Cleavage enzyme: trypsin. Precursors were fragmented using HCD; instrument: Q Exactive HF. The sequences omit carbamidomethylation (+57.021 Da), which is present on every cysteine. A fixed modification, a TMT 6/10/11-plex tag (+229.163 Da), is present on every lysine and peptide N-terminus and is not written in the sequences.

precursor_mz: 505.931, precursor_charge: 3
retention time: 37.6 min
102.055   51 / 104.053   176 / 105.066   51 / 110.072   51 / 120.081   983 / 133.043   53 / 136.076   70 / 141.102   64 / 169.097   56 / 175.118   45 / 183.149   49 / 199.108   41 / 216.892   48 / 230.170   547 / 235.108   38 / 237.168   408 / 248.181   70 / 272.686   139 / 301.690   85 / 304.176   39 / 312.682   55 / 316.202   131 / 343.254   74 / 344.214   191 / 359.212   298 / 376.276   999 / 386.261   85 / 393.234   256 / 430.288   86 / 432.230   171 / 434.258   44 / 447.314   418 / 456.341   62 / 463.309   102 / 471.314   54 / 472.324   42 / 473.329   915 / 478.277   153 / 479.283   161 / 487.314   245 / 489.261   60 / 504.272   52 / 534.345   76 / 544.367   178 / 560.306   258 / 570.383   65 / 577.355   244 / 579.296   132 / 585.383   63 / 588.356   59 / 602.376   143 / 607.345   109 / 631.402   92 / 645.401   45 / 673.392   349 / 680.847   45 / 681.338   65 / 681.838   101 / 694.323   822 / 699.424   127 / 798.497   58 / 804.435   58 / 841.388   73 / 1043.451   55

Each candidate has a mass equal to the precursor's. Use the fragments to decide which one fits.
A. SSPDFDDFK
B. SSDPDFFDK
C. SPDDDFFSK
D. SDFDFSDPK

Result: D, SDFDFSDPK. Matched b and y ions by option: 1 for A, 1 for B, 2 for C and 9 for D.

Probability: 0.99
Labelled peaks: 376.28 -> y1, 120.08 -> immonium F, 473.33 -> y2, 694.32 -> b4, 230.17 -> tag ion, 237.17 -> y2^2+, 432.23 -> b2, 579.30 -> b3, 841.39 -> b5, 588.36 -> y3, 804.44 -> y5-H2O, 1043.45 -> b7, 235.11 -> int FS